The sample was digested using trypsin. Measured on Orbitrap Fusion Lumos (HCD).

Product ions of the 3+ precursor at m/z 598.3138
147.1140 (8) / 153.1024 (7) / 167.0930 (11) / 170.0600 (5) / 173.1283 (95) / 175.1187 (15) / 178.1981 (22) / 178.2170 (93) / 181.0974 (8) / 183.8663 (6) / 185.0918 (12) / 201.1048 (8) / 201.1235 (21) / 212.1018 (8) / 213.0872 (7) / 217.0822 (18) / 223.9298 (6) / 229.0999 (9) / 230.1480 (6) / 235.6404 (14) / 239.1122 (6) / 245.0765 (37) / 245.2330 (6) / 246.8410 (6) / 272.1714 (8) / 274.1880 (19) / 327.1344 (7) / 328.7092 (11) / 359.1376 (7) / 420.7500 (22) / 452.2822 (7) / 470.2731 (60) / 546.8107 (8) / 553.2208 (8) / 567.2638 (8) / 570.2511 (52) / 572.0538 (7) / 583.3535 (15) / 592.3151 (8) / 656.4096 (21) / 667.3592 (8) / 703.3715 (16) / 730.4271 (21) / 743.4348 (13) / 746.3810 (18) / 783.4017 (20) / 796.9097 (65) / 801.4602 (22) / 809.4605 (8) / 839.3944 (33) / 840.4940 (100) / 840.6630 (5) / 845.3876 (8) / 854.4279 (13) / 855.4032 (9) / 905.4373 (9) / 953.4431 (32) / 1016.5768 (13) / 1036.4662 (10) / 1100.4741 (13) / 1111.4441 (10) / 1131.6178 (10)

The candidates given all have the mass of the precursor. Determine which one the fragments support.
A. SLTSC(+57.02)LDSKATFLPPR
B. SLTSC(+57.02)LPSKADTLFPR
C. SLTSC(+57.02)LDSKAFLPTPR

Chosen: C (SLTSC(+57.02)LDSKAFLPTPR). Count the b and y ions that match: 9 for A, 6 for B and 12 for C.

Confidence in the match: firm
Peak assignments:
173.1283 a2
175.1187 y1
201.1235 b2
235.6404 y4²⁺
272.1714 y2
470.2731 y4
583.3535 y5
592.3151 parent-H2O³⁺
730.4271 y6
746.3810 y13²⁺
796.9097 y14²⁺
801.4602 y7
1016.5768 y9
1131.6178 y10